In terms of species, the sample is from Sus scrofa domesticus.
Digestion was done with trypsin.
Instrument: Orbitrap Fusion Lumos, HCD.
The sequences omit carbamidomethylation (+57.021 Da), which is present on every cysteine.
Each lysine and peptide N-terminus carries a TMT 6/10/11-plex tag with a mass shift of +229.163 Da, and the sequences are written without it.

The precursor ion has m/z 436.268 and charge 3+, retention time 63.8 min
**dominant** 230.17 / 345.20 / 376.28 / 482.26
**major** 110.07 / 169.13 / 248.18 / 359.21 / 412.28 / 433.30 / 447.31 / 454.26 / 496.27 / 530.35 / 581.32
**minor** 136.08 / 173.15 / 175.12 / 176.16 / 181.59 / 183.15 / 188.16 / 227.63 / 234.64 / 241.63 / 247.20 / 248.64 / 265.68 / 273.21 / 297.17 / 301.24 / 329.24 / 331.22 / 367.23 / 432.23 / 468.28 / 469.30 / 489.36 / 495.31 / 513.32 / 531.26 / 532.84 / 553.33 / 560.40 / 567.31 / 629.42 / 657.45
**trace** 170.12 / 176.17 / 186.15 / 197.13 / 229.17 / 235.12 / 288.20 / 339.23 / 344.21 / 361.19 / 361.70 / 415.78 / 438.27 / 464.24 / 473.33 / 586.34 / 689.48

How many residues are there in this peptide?
Its length is 8 residues.

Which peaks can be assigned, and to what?
- 376.28: y1 +K
- 433.30: y2 +G
- 530.35: y3 +P
- 265.68: y3(2+)
- 629.42: y4 +V
- 345.20: b1 +D
- 482.26: b2 +H
- 241.63: b2(2+)
- 581.32: b3 +V
- 513.32: y3-17
- 464.24: b2-18
- 454.26: a2
- 553.33: a3
- 169.13: internal VP-28
- 197.13: internal VP
- 110.07: imm(H)
- 230.17: tag ion

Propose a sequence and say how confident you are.
DHVPVPGK, high, 99%

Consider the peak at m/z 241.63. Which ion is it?
m/z 241.63 is assigned as b2(2+), that is, the first 2 residues (DH), charge 2+.

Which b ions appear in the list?
b1, b2 and b3.

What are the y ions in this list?
y1, y2, y3 and y4.